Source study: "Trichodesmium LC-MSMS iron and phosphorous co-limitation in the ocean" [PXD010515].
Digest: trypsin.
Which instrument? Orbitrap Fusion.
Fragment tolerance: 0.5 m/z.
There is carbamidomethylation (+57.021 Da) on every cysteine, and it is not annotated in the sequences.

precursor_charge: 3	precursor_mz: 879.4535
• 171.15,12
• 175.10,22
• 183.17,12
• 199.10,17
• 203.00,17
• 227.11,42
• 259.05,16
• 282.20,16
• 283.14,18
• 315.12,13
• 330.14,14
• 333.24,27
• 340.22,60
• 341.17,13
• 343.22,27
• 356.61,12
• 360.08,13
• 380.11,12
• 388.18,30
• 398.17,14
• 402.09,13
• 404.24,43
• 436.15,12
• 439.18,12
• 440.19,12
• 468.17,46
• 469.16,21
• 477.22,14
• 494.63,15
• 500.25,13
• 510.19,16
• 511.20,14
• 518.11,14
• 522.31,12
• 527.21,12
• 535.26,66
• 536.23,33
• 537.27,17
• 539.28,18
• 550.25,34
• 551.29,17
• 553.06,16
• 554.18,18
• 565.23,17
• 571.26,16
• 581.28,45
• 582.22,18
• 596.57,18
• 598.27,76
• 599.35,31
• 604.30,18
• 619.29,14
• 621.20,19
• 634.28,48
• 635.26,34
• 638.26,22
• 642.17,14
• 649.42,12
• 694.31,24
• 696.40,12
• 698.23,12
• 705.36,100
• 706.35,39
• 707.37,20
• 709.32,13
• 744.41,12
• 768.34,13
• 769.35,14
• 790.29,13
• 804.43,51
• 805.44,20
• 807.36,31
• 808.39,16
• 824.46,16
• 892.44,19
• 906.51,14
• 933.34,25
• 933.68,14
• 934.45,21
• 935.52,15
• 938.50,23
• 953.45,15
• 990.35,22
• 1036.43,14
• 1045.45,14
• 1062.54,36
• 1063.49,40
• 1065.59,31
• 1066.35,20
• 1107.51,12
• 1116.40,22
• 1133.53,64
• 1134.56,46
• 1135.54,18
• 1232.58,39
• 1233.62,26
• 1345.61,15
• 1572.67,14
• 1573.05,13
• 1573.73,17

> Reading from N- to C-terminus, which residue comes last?
R = arginine.

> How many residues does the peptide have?
The peptide is 25 residues long.

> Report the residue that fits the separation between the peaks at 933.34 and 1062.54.
The peaks are 129.20 apart, matching glutamate (E) with residue mass 129.04.

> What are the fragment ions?
| m/z | ion |
|---|---|
| 175.10 | y1 |
| 333.24 | y3 |
| 404.24 | y4 |
| 535.26 | y5 |
| 634.28 | y6 |
| 705.36 | y7 |
| 804.43 | y8 |
| 933.34 | y9 |
| 1062.54 | y10 |
| 1133.53 | y11 |
| 1232.58 | y12 |
| 1345.61 | y13 |
| 203.00 | b2 |
| 388.18 | b4 |
| 598.27 | b6 |
| 824.46 | b8 |
| 1065.59 | b10 |
| 1045.45 | y10-NH3 |
| 468.17 | b5-NH3 |
| 581.28 | b6-NH3 |
| 807.36 | b8-NH3 |
| 582.22 | b6-NH3 M+1 |
| 599.35 | b6 M+1 |
| 706.35 | y7 M+1 |
| 805.44 | y8 M+1 |
| 808.39 | b8-NH3 M+1 |
| 1134.56 | y11 M+1 |
| 1233.62 | y12 M+1 |

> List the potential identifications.
AMANPIPEIQPELVAEEVAVMATGR
Chance of being right: 99%
Alternatives: none close

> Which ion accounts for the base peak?
The identity of the m/z 705.36 peak is y7: the last 7 residues (AVMATGR), charge 1+.

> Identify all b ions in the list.
b2, b4, b6, b8 and b10.

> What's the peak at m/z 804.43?
The signal at m/z 804.43 is annotated y8: the last 8 residues (VAVMATGR), charge 1+.

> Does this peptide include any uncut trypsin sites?
Count: 0.